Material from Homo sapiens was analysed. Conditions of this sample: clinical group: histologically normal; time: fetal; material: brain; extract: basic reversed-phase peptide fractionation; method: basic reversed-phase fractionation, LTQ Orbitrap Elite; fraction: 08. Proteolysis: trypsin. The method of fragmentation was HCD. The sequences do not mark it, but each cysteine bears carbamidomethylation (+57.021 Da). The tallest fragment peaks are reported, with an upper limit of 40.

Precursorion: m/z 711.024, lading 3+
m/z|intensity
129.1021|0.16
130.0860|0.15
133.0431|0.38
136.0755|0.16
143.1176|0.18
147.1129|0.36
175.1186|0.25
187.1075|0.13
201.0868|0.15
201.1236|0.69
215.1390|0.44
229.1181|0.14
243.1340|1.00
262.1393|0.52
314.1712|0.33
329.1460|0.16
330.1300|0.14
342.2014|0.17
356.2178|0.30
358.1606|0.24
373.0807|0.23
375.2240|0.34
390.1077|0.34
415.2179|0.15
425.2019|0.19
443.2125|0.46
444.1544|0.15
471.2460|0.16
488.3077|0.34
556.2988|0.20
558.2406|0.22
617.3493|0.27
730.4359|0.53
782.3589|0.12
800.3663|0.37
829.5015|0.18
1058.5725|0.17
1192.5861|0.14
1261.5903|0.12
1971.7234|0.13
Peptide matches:
#1 IEAELQ(+0.98)DICNDVLELLDK: 80%
#2 IEAELQDICNDVLELLDK selected as M+1: 20%
Species: Homo sapiens | Neutral mass: 2130.050 Da
Identified fragments, assuming the first:
y1-H2O+	129.1021
y1-NH3+	130.0860
imm C(cam)	133.0431
y1+	147.1129
EA internal	201.0868
DI-CO internal	201.1236
a2+	215.1390
DI internal	229.1181
b2+	243.1340
y2+	262.1393
b3+	314.1712
NDV internal	329.1460
EAE internal	330.1300
VLE internal	342.2014
LEL internal	356.2178
LQ(+0.98)D internal	358.1606
y3+	375.2240
CND internal	390.1077
a4+	415.2179
b4-H2O+	425.2019
b4+	443.2125
LQ(+0.98)DI internal	471.2460
y4+	488.3077
b5+	556.2988
y5+	617.3493
y6+	730.4359
b7-H2O+	782.3589
b7+	800.3663
y7+	829.5015
y9+	1058.5725